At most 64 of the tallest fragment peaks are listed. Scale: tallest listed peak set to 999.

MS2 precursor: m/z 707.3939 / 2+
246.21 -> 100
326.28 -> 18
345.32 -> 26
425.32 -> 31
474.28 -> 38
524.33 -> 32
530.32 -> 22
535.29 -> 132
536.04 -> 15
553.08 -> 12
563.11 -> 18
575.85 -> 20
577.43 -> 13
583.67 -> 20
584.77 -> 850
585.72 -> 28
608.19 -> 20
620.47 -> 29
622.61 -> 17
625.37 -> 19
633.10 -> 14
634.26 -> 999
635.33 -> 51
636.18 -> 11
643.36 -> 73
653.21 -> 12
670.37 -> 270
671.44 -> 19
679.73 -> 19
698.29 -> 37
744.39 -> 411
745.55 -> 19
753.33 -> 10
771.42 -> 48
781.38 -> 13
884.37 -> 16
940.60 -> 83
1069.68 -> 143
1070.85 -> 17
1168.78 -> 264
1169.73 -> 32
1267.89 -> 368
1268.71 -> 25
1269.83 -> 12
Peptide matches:
1. (tmt)-DGQLTPVEVVQ, high, 98%
Mods: a TMT 6/10/11-plex tag on the N-terminus | Monoisotopic mass: 1412.7714 Da | Precursor mass error: +1.3 ppm | Bond coverage: 6 of 10 | From protein: Fascin-like domain-containing protein (PAPYR_8497, A0ABQ8UF56) | Location: 26-36 | Measured neutral mass: 1412.773 Da | Specificity: one end was not made by the enzyme | Order not shown by the fragments: D1-Q3, P6-V7, E8-V9
Fragment annotation: 246.21 -> y2, 474.28 -> y4, 670.37 -> y6, 771.42 -> y7, 530.32 -> b3, 643.36 -> b4, 744.39 -> b5, 940.60 -> b7, 1168.78 -> b9, 1267.89 -> b10, 1069.68 -> y10 or b8, 671.44 -> y6 isotope, 745.55 -> b5 isotope, 1169.73 -> b9 isotope, 1268.71 -> b10 isotope

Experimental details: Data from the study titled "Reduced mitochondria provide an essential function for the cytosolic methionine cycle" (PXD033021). Species of origin: Paratrimastix pyriformis. Recorded for this sample: material: cells; tmt channels: differential centrifugation subcellular fractions (LOPIT). For digestion, trypsin was used. Instrument = Orbitrap Fusion; fragmentation = CID. The fragment scans are low resolution (about ±0.5 m/z).